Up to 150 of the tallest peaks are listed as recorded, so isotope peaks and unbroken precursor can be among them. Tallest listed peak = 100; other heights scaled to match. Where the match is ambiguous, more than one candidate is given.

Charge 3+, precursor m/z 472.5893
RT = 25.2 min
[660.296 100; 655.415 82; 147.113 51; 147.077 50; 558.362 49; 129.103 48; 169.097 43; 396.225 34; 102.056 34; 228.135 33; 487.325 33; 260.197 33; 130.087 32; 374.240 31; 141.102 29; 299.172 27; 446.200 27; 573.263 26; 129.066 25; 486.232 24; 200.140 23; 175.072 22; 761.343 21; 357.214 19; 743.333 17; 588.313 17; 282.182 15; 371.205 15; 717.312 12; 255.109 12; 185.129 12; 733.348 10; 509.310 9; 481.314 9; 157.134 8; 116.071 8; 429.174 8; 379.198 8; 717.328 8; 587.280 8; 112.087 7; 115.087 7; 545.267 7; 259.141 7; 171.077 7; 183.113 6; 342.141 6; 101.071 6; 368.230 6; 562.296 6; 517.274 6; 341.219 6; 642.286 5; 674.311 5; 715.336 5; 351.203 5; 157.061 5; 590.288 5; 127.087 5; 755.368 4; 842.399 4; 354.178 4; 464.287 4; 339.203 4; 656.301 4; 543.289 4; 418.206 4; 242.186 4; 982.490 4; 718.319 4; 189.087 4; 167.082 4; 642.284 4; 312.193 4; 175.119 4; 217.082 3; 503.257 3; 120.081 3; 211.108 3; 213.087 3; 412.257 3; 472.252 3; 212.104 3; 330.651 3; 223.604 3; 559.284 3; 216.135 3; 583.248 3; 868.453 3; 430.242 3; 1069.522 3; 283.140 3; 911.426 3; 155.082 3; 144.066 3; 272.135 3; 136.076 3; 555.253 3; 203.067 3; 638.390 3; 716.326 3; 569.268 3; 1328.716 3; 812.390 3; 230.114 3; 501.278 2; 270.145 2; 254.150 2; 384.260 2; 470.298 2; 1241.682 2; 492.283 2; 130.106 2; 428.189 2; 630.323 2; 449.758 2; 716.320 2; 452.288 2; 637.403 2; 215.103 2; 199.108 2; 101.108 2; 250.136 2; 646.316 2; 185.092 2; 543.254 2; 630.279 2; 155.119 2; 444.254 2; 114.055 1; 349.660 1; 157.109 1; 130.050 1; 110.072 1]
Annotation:
- imm K, 101.108
- imm R-NH3, 112.087
- y1-H2O, 129.103
- y1-NH3, 130.087
- y1-H2O isotope, 130.106
- internal-PA-CO, 141.102
- a2, 147.077
- y1, 147.113
- b2-H2O, 157.061
- internal-AL-CO, 157.134
- internal-PA, 169.097
- b2, 175.072
- internal-AL, 185.129
- internal-DT-CO, 189.087
- internal-TP, 199.108
- internal-LN-CO, 200.140
- internal-SD, 203.067
- internal-VD, 215.103
- internal-DT, 217.082
- b4^2, 223.604
- internal-LN, 228.135
- y2-H2O, 242.186
- y2, 260.197
- internal-TPA, 270.145
- internal-DR, 272.135
- internal-PAL, 282.182
- internal-ALN, 299.172
- b6^2, 330.651
- internal-LNL, 341.219
- y3-NH3, 357.214
- internal-DRV, 371.205
- y3, 374.240
- internal-PALN, 396.225
- internal-ALNL, 412.257
- a4, 418.206
- b4-H2O, 428.189
- b4-NH3, 429.174
- b4, 446.200
- y4-NH3, 470.298
- internal-RVDT, 472.252
- internal-DRVD, 486.232
- y4, 487.325
- internal-PALNL, 509.310
- a5, 517.274
- b5, 545.267
- y5, 558.362
- y6-NH3, 638.390
- b6-H2O, 642.284
- y6, 655.415
- b6, 660.296
- a7, 733.348
- b7-H2O, 743.333
- b7, 761.343
- b9-H2O, 911.426
- y11, 1241.682
- y12, 1328.716
Suggested sequence: SSDRVDTPALNLK [confident, 99%]
PTMs: none
Chemical formula: C59H102N18O22
Calculated mass: 1414.7416 Da
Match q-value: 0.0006
Organism: Equus caballus
Precursor neutral mass: 1414.746 Da
Residues whose order the peaks leave open: D3-R4

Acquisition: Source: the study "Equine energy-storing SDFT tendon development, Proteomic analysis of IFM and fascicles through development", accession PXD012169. Sample origin: Equus caballus. The sample: material: superficial digital flexor tendon interfascicular matrix. Digestion of the proteins employed trypsin. Source instrument: Q Exactive.